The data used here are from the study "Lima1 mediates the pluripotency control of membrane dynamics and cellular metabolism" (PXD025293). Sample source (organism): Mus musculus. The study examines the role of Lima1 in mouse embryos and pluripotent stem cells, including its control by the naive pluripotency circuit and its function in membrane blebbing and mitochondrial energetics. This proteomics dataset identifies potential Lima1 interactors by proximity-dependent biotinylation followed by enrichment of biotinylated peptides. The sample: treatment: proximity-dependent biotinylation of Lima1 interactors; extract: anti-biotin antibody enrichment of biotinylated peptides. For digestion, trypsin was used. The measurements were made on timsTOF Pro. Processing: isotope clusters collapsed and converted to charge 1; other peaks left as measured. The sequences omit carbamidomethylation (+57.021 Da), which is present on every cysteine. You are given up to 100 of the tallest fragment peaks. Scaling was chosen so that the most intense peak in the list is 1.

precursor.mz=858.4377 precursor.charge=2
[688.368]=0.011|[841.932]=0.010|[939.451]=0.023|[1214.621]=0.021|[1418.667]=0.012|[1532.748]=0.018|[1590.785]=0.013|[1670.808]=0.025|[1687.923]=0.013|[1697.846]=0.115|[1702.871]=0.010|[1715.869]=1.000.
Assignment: LALLDNHSSEFNVTR, probability 0.60
Neutral mass: 1714.861 Da
Fragment annotation: y8 = 939.45, y12 = 1418.67, prec = 1715.87